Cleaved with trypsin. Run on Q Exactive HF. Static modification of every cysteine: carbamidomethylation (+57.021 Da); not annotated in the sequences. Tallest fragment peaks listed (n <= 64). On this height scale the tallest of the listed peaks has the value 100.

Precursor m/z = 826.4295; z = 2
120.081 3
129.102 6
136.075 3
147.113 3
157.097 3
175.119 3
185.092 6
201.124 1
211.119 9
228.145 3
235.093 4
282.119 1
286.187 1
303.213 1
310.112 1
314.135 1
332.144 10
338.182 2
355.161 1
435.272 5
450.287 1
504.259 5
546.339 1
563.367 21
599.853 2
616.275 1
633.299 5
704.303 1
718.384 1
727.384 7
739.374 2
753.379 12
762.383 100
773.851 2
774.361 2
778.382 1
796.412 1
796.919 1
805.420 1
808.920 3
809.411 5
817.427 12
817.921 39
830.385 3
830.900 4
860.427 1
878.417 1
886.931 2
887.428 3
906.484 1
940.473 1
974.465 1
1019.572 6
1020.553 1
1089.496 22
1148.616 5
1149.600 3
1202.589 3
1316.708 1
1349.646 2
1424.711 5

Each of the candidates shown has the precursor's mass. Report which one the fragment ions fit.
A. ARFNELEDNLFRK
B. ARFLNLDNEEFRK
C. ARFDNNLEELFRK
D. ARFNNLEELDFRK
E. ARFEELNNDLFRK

Choose E, ARFEELNNDLFRK.

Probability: 99%
Fragment matches:
  120.081 imm(F)
  129.102 y1-H2O
  147.113 y1
  211.119 b2-NH3
  228.145 b2
  286.187 y2-NH3
  303.213 y2
  450.287 y3
  504.259 b4
  546.339 y4-NH3
  563.367 y4
  616.275 b5-NH3
  633.299 b5
  753.379 b12²⁺
  817.427 parent-H2O²⁺
  817.921 parent-NH3²⁺
  860.427 b7
  906.484 y7
  974.465 b8
  1019.572 y8
  1089.496 b9
  1148.616 y9
  1202.589 b10
  1349.646 b11
  1424.711 y11